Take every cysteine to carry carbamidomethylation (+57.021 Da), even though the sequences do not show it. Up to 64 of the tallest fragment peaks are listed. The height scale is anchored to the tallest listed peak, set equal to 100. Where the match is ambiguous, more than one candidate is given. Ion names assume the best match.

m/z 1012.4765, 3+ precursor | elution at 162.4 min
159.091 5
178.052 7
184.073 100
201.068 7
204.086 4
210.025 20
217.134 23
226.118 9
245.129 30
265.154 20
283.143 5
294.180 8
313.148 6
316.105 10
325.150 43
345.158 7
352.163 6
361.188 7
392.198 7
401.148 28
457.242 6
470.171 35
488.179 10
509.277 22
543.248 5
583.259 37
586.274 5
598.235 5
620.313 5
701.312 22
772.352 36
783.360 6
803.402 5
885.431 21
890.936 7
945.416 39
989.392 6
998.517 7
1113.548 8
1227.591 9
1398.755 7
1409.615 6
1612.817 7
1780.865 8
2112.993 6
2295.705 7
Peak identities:
294.18	y2 +FK
457.24	y3 +Y
701.31	y5 +DE
772.35	y6 +A
885.43	y7 +I
998.52	y8 +L
1113.55	y9 +D
1227.59	y10 +N
1780.87	y17
890.94	y17++
401.15	b4
488.18	b5 +S
945.42	b9
470.17	b5-H2O
583.26	b6-H2O
226.12	int PAG
345.16	int MNV
361.19	int NVF
Likeliest peptide: [Gln->pyro-Glu]-QSAMSIMNVFYPAGASGLNDLIADEYFK
Probability correct: 0.90
Other contenders: none close
Theoretical neutral mass: 3034.4092 Da
Observed mass: 3034.408 Da
Residues whose order the peaks leave open: Q1-M4, I6-V9, F10-Y11, P12-L18, D24-E25, F27-K28

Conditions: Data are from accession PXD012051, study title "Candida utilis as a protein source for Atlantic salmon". Material from Salmo salar was analysed. Conditions of this sample: material: blood plasma. enzyme=trypsin. Instrument: Q Exactive.